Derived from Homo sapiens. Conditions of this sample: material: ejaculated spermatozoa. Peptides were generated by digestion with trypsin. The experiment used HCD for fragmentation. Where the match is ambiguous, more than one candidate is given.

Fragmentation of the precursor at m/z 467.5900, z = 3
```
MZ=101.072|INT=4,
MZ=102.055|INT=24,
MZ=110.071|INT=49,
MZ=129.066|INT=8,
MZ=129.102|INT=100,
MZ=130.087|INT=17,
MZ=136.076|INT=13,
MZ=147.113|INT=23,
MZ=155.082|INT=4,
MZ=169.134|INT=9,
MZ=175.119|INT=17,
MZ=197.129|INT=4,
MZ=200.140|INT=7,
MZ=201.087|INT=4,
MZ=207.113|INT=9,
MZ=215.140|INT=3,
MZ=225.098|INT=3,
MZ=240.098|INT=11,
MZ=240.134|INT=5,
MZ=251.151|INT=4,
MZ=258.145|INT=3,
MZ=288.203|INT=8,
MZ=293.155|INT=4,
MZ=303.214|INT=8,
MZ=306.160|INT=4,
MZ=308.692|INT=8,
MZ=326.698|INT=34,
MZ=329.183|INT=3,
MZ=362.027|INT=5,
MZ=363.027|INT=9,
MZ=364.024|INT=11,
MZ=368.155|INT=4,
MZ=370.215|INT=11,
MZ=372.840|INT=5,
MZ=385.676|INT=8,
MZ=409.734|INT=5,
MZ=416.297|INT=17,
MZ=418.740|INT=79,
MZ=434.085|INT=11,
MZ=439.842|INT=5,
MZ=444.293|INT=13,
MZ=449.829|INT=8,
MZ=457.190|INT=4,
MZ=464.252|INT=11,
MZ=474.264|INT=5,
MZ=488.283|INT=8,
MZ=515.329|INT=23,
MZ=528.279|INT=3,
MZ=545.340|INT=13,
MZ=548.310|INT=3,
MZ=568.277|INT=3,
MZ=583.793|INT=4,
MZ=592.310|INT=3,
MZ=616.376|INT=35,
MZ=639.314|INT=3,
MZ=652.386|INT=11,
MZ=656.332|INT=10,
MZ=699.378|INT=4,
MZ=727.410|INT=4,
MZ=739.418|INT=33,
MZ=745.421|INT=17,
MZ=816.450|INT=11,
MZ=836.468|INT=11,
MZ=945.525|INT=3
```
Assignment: AKEQQAEAELRK, secure, 99%
Elemental formula: C58H101N19O21 | Calculated mass: 1399.7419 Da | Backbone bonds with an ion: 9 of 11 | Order not shown by the fragments: A1-K2
Peak assignments: 147.113 y1, 303.214 y2, 416.297 y3, 545.340 y4, 616.376 y5, 308.692 y5²⁺, 745.421 y6, 816.450 y7, 200.140 b2, 329.183 b3, 293.155 b5²⁺, 656.332 b6, 129.102 y1-H2O, 130.087 y1-NH3, 727.410 y6-H2O, 464.252 y8-NH3²⁺, 528.279 y9-NH3²⁺, 592.310 y10-H2O²⁺, 568.277 b5-NH3, 639.314 b6-NH3, 101.072 imm(Q), 102.055 imm(E)